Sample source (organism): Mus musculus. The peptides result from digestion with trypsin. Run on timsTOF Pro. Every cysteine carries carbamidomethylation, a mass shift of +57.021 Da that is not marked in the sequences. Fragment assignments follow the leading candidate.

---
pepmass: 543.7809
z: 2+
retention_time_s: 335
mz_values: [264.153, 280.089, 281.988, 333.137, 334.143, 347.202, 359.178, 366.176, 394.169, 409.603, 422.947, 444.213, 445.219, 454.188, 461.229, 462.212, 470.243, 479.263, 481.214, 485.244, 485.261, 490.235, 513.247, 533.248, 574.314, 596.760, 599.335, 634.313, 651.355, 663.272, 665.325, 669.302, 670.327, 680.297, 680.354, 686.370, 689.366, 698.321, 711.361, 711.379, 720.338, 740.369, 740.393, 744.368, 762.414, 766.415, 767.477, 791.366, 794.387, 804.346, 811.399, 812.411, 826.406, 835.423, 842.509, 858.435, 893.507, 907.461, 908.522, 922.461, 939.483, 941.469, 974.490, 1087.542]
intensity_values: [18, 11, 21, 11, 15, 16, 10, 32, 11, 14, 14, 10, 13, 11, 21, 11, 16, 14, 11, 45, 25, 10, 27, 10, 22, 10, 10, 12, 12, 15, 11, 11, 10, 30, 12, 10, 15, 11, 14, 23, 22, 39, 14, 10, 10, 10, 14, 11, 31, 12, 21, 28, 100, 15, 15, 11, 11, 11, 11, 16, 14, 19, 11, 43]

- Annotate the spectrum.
  461.229  y4
574.314  y5
711.379  y6
826.406  y7
939.483  y8
470.243  y8++
513.247  b4
740.369  b6
811.399  b7
444.213  y4-NH3
922.461  y8-NH3
794.387  b7-NH3
462.212  b8-NH3++
485.244  a4
366.176  int(LDH)

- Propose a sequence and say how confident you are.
  * FLDHINAEK (confidence 0.99)

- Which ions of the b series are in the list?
  b4, b6 and b7.